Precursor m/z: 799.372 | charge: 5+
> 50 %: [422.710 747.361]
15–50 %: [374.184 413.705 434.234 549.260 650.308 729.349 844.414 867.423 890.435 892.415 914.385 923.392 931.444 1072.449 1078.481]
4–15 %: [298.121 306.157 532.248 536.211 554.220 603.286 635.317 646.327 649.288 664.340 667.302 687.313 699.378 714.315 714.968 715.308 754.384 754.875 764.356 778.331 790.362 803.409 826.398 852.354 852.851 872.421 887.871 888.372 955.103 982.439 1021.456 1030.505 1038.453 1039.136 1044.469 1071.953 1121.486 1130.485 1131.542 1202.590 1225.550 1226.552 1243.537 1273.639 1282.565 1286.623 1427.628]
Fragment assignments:
y4	434.234
y5	549.260
y6	650.308
y7	747.361
y7²⁺	374.184
y8	844.414
y8²⁺	422.710
y9	931.444
y10	1030.505
y12	1202.590
y13	1273.639
y15²⁺	754.384
y17²⁺	867.423
b5	554.220
b6	667.302
b15²⁺	852.354
b16²⁺	887.871
b17²⁺	923.392
b21²⁺	1130.485
b23²⁺	1243.537
b29³⁺	1021.456
y7-H2O	729.349
y8-H2O	826.398
y8-H2O²⁺	413.705
b5-H2O	536.211
b6-H2O	649.288
b17-H2O²⁺	914.385
b20-H2O²⁺	1071.953
b20-NH3²⁺	1072.449
b21-H2O²⁺	1121.486
internal PHA	306.157
internal PEPHA	532.248
internal PEPHAA	603.286
b15²⁺ isotope	852.851
b16²⁺ isotope	888.372
Proposed peptide: EETGHLMQAEDTSHHAAPMSVPEPHAATVSPPTDGTTR
How sure: very likely
Elemental formula: C166H258N50O61S2 | Calculated monoisotopic mass: 3991.8065 Da | Matched intensity: 69% | Bonds covered: 16 of 37 | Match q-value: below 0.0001 | Neutral mass: 3991.824 Da | Residues the ladder does not order: E1-H5, M7-H15, P18-V21, P22-E23, P24-H25, A27-T28, G35-R38

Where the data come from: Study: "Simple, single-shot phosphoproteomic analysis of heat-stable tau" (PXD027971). The study's record names Macaca mulatta and Rattus norvegicus. Experimental condition: material: dorsolateral prefrontal cortex; time: 15.5 years of age; age group: young; extract: heat-stable fraction, total lysate (unenriched). Proteolysis: trypsin. Instrument: Q Exactive.